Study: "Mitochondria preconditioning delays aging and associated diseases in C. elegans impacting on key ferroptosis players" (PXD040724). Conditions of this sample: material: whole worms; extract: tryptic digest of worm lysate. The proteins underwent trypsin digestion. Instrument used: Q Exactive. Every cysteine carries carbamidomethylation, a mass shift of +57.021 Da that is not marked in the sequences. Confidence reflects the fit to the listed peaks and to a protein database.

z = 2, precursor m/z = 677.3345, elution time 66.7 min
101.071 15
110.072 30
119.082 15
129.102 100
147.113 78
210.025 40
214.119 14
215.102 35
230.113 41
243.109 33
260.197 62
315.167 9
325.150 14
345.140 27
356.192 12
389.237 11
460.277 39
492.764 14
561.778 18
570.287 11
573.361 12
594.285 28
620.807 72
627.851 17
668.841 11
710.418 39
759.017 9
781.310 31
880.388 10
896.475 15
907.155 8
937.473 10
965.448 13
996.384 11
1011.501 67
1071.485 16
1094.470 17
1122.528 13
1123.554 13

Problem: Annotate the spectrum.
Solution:
- 147.113: y1
- 260.197: y2
- 389.237: y3
- 460.277: y4
- 573.361: y5
- 710.418: y6
- 896.475: y8
- 1011.501: y9
- 570.287: y10²⁺
- 620.807: y11²⁺
- 215.102: b2
- 781.310: b7
- 1094.470: b10
- 129.102: y1-H2O
- 1122.528: y10-NH3
- 561.778: y10-NH3²⁺
- 325.150: b3-H2O
- 315.167: a3
- 230.113: int. TQ
- 345.140: int. TQD
- 101.071: imm Q
- 110.072: imm H

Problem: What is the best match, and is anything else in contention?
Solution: {"[Acetyl]-ATQDDAHLAELK": "very strong, 99%"}

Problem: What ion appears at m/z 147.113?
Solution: The peak at m/z 147.113 comes from y1, that is, the last residue (K), charge 1+.